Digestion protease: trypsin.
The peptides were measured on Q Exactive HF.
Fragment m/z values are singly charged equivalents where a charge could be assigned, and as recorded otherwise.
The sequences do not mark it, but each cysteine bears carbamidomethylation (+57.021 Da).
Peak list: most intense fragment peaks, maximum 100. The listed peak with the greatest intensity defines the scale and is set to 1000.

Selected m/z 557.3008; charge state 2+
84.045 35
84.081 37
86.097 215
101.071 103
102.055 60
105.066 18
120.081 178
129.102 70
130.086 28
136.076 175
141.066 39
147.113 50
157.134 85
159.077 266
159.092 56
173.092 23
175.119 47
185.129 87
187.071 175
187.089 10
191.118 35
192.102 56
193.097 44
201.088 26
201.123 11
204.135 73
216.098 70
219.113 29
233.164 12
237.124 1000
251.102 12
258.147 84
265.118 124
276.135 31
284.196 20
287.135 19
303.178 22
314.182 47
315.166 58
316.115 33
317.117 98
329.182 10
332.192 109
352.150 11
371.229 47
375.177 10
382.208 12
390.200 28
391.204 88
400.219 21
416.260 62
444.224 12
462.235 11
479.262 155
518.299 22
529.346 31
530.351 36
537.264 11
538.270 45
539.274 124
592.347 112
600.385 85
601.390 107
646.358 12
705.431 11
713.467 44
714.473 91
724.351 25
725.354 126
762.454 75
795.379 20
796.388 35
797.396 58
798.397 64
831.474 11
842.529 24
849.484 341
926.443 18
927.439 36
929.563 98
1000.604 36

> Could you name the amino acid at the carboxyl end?
The residue is lysine (K).

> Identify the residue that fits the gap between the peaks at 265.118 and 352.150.
Measured gap 87.032 versus residue mass 87.032: a match to serine (S).

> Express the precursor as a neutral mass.
1112.587 Da, the result of (m/z minus 1.00728) times 2.

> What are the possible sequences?
1. TYSGLLFQGK (99%)

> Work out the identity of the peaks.
84.045 is Imm-Q-NH3, 84.081 is Imm-K-NH3, 86.097 is Imm-L/I, 101.071 is Imm-Q, 120.081 is Imm-F, 129.102 is y1-H2O, 130.086 is y1-NH3, 136.076 is Imm-Y, 147.113 is y1, 204.135 is y2, 237.124 is a2, 251.102 is int YS, 258.147 is int SGL, 265.118 is b2, 276.135 is int FQ, 284.196 is int GLL, 314.182 is y3-H2O, 315.166 is y3-NH3, 332.192 is y3, 352.150 is b3, 371.229 is int SGLL, 462.235 is y4-NH3, 479.262 is y4, 592.347 is y5, 705.431 is y6, 762.454 is y7, 831.474 is y8-H2O, 849.484 is y8

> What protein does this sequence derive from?
uracil phosphoribosyltransferase (VDGE_30567, A0A2J8DZY6), residues 101 to 110 (other genes whose proteins hold it: 1).